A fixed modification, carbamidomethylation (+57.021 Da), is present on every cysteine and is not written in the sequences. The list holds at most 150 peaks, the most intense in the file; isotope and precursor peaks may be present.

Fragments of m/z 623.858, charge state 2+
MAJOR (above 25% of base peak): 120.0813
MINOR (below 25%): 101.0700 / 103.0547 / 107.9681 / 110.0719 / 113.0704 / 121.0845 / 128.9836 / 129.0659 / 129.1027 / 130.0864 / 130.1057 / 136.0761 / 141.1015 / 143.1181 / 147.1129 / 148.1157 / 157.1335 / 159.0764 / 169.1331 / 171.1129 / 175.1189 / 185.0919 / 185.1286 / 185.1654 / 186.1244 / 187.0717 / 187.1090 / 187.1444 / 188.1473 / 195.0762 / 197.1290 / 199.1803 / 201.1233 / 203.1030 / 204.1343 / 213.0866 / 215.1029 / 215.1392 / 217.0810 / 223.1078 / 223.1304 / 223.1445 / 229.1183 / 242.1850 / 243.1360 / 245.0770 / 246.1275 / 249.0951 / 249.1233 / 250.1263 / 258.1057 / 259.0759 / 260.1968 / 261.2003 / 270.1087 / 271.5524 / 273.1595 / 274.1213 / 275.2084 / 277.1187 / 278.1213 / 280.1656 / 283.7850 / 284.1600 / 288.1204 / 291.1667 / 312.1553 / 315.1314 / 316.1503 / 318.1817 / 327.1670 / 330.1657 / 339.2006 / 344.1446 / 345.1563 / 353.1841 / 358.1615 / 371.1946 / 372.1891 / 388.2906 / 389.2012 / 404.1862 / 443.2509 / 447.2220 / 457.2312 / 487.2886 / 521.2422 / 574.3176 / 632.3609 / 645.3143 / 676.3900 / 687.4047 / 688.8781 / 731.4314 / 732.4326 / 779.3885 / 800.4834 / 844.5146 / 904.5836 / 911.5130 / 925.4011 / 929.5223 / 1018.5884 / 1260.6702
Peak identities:
mz,ion
120.0813,immonium F
129.1027,y1-H2O
277.1187,internal FE
249.1233,internal FE-CO
487.2886,y5
574.3176,y6
291.1667,y3
143.1181,a2
147.1129,y1
687.4047,y7
130.0864,y1-NH3
171.1129,b2
800.4834,y8
201.1233,internal IS
371.1946,internal SPVS
121.0845,immonium F M+1
197.1290,internal PV
284.1600,internal SPV
169.1331,internal PV-CO
929.5223,y9
215.1392,internal EI-CO
204.1343,y2
186.1244,y2-H2O
250.1263,internal FE-CO M+1
447.2220,b4
273.1595,y3-H2O
318.1817,b3
243.1360,internal EI
911.5130,y9-H2O
185.0919,internal SP
187.1090,y2-NH3
443.2509,internal EIIS
130.1057,y1-H2O M+1
278.1213,internal FE M+1
148.1157,y1 M+1
ID: AVFEIISPVSGK (high)
Formula: C58H95N13O17
Calculated mass: 1245.6969 Da
Share of listed intensity explained: 67%
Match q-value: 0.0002
Protein match: Glycine cleavage system H protein (gcvH, S6A8S1)
Probably co-isolated: ALFEM[Oxidation]TGEQIVDEIKK [z=3] - b2 185.1286, y2 275.2084, y3 388.2906, y5 632.3609, y6 731.4314, y7 844.5146

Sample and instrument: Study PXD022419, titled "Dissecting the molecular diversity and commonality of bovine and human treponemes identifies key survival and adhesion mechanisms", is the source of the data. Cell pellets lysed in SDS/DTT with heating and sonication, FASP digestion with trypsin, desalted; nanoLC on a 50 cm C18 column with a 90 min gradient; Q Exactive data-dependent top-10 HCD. Conditions of this sample: organism: Treponema pedis; material: cell pellet. Enzyme used for proteolysis: trypsin. The spectra were recorded on Q Exactive.